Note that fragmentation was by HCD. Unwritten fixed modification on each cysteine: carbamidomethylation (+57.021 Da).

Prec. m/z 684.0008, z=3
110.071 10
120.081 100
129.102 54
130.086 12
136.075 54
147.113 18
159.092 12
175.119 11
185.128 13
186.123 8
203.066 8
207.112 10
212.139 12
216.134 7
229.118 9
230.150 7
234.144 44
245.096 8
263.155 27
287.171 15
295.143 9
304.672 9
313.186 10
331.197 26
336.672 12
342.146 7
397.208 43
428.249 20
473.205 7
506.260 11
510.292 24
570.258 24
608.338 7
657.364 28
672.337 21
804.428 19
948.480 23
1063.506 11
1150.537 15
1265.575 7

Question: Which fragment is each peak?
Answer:
immonium F: 120.081
y1-H2O: 129.102
y1-NH3: 130.086
immonium Y: 136.075
y1: 147.113
DS internal: 203.066
b2-H2O: 212.139
y2-H2O: 216.134
LD internal: 229.118
b2: 230.150
y2: 234.144
PM[Oxidation] internal: 245.096
b5²⁺: 263.155
FF internal: 295.143
b3-H2O: 313.186
b3: 331.197
b6²⁺: 336.672
PPM[Oxidation] internal: 342.146
y3: 397.208
b4: 428.249
PM[Oxidation]LD internal: 473.205
y4: 510.292
PPM[Oxidation]LD internal: 570.258
b6-CH4SO: 608.338
y5: 657.364
b6: 672.337
y6: 804.428
y8: 948.480
y9: 1063.506
y10: 1150.537
y11: 1265.575

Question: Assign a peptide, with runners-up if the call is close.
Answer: KTTPPM[Oxidation]LDSDGSFFLYSK 0.99

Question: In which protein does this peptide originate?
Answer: Immunoglobulin heavy constant gamma 2 (IGHG2, P01859), residues 271 to 288.